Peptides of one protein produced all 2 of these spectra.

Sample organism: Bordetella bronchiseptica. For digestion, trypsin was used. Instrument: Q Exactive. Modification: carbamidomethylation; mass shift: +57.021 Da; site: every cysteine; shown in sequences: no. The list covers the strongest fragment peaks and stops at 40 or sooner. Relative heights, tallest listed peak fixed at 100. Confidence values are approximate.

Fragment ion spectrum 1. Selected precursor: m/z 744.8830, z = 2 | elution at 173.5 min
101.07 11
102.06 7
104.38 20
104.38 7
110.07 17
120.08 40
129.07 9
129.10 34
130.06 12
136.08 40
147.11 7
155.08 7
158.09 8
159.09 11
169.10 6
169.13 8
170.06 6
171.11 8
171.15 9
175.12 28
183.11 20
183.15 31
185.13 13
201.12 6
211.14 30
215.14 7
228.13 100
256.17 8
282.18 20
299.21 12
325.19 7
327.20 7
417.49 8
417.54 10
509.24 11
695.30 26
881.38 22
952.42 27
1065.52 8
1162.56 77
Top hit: AGVVPLAWGENGYR (0.99)
What each peak is:
m/z 175.12: y1
m/z 509.24: y4
m/z 695.30: y6
m/z 881.38: y7
m/z 952.42: y8
m/z 1065.52: y9
m/z 1162.56: y10
m/z 129.07: b2
m/z 228.13: b3
m/z 327.20: b4
m/z 158.09: y1-17
m/z 101.07: a2
m/z 299.21: a4
m/z 183.15: internal PL-28
m/z 185.13: internal LA
m/z 211.14: internal PL
m/z 256.17: internal GVV
m/z 282.18: internal PLA
m/z 102.06: Imm-E
m/z 136.08: Imm-Y
m/z 159.09: Imm-W

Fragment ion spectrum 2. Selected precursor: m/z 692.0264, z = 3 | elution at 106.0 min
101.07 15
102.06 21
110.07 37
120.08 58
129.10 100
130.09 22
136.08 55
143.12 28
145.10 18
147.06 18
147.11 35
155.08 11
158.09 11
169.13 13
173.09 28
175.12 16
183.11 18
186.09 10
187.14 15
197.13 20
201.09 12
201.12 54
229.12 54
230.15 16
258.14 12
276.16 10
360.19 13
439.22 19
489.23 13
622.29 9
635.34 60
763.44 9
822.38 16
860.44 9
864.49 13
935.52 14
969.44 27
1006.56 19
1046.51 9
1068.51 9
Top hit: LDAGQHAEFVAATKPVYEK (0.99)
What each peak is:
m/z 147.11: y1
m/z 276.16: y2
m/z 439.22: y3
m/z 635.34: y5
m/z 763.44: y6
m/z 864.49: y7
m/z 935.52: y8
m/z 1006.56: y9
m/z 229.12: b2
m/z 622.29: b6
m/z 822.38: b8
m/z 969.44: b9
m/z 1068.51: b10
m/z 129.10: y1-18
m/z 130.09: y1-17
m/z 258.14: y2-18
m/z 201.12: a2
m/z 145.10: internal AT-28
m/z 155.08: internal AT-18
m/z 158.09: internal GQ-28
m/z 169.13: internal PV-28
m/z 173.09: internal AT
m/z 186.09: internal GQ
m/z 197.13: internal PV
m/z 201.09: internal AE
m/z 230.15: internal TK
m/z 360.19: internal PVY
m/z 489.23: internal PVYE
m/z 101.07: Imm-Q
m/z 102.06: Imm-E
m/z 110.07: Imm-H
m/z 120.08: Imm-F
m/z 136.08: Imm-Y

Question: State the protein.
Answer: TRAP transporter solute receptor, DctP family (L490_2091, A0ABR4RA09).

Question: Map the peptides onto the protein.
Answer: AGVVPLAWGENGYR (140-153), LDAGQHAEFVAATKPVYEK (302-320).

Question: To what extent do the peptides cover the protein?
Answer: They cover 33 of 342 residues (10%).